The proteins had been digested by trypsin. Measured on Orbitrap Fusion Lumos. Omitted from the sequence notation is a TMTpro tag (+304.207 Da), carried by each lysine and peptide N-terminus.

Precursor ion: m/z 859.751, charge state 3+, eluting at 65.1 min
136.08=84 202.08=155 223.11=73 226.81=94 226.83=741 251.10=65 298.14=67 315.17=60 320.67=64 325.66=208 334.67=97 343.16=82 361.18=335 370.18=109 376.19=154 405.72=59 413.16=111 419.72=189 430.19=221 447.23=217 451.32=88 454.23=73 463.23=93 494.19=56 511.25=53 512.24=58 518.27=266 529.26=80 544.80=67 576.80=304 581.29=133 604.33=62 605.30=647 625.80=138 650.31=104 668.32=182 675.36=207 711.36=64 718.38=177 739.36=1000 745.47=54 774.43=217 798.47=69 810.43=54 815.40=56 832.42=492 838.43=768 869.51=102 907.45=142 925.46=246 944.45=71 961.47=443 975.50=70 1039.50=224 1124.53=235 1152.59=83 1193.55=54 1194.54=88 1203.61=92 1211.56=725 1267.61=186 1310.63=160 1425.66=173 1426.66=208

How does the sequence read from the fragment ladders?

With a charge of 3+, the precursor at m/z 859.751 amounts to 2576.231 Da as a neutral molecule.

y series read C-terminus first; origin at water plus a proton (19.018):
y 376.19: +357.17 = a gap, left open
y 447.23: +71.04 = A
y 518.27: +71.04 = A
y 605.30: +87.03 = S
y 718.38: +113.08 = L/I
y 832.42: +114.04 = N
y 961.47: +129.05 = E
y 1124.53: +163.06 = Y
y 1211.56: +87.03 = S
y 1310.63: +99.07 = V
y 1425.66: +115.03 = D
Beyond the last y ion, up to the whole peptide (MH+): 1151.58 = a gap, left open

b ladder as read from the N-terminus, with a proton (1.007) as the base:
b2 581.29: +580.28 = a gap that fits E + M(+15.99), after taking off the terminal +304.21 (order open)
b3 668.32: +87.03 = S
b4 739.36: +71.04 = A
b5 838.43: +99.07 = V
b6 925.46: +87.03 = S
b7 1039.50: +114.04 = N
b8 1152.59: +113.09 = L/I
b9 1267.61: +115.02 = D

Putting the steps together: <gap 580.28>SAVSNLDVSYENLSAA<gap 357.17>. This is not a full sequence. Read L as L or I.

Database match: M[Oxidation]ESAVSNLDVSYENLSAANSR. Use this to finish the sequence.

Gap 580.28 -> [TMTpro]-M[Oxidation]E (580.285)
Gap 357.17 -> NSR (357.176)
Total: 2576.235 Da calculated, 2576.231 Da from the precursor.

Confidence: 99%
Fragment ions: 136.08 imm. Y | 202.08 int(SN) | 223.11 int(SY-CO) | 251.10 int(SY) | 315.17 int(SNL) | 343.16 int(NLD) | 376.19 y3 | 430.19 int(SNLD) | 447.23 y4 | 494.19 int(SYEN) | 518.27 y5 | 581.29 b2 | 604.33 b3-CH4SO | 605.30 y6 | 650.31 b3-H2O | 668.32 b3 | 675.36 b4-CH4SO | 711.36 a4 | 718.38 y7 | 739.36 b4 | 774.43 b5-CH4SO | 810.43 a5 | 815.40 y8-NH3 | 832.42 y8 | 838.43 b5 | 907.45 b6-H2O | 925.46 b6 | 961.47 y9 | 975.50 b7-CH4SO | 1039.50 b7 | 1124.53 y10 | 1152.59 b8 | 1193.55 y11-H2O | 1194.54 y11-NH3 | 1203.61 b9-CH4SO | 1211.56 y11 | 1267.61 b9 | 1310.63 y12 | 1425.66 y13 | 1426.66 y13 13C